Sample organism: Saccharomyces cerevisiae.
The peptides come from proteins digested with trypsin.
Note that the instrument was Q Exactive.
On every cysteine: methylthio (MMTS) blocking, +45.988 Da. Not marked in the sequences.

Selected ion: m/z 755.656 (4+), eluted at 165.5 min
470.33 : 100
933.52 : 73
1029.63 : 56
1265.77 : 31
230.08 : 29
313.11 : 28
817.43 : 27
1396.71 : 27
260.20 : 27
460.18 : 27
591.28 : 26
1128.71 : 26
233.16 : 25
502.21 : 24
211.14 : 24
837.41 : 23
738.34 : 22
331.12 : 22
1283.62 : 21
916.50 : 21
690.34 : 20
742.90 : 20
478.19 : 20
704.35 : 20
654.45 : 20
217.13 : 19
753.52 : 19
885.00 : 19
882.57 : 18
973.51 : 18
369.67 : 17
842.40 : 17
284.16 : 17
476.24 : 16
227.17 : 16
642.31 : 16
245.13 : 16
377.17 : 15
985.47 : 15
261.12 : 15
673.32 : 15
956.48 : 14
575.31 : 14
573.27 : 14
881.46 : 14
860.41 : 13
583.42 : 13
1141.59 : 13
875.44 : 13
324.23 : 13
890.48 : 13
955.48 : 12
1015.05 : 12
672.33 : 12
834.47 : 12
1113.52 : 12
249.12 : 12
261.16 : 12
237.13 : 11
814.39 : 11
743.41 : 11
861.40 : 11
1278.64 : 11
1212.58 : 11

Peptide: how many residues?
27 residues in total.

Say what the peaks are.
260.20 [y2 +IK], 470.33 [y4 +PL], 583.42 [y5 +L], 654.45 [y6 +A], 753.52 [y7 +V], 882.57 [y8 +E], 1029.63 [y9 +F], 1265.77 [y11 +HV], 834.47 [y15 2+], 885.00 [y16 2+ +T], 933.52 [y17 2+ +P], 1015.05 [y18 2+ +Y], 230.08 [b2 +DN], 331.12 [b3 +T], 478.19 [b4 +F], 591.28 [b5 +I], 690.34 [b6 +V], 313.11 [b3-H2O], 460.18 [b4-H2O], 573.27 [b5-H2O], 672.33 [b6-H2O], 673.32 [b6-NH3], 860.41 [b8-H2O], 861.40 [b8-NH3], 211.14 [internal LP], 227.17 [internal LI], 233.16 [internal FI-CO], 237.13 [internal VH], 249.12 [internal TF], 261.12 [internal YP], 261.16 [internal FI], 324.23 [internal LPL], 502.21 [internal PTSTD]

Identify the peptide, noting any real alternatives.
DNTFIVSTLYPTSTDVHVFEVALPLIK (99%)

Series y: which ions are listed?
y2, y4, y5, y6, y7, y8, y9, y11, y15, y16, y17 and y18.

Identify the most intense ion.
The m/z 470.33 peak is y4, meaning the last 4 residues (PLIK), charge 1+.

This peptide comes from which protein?
tRNA-aminoacylation cofactor ARC1 (ARC1, P46672), residues 53 to 79.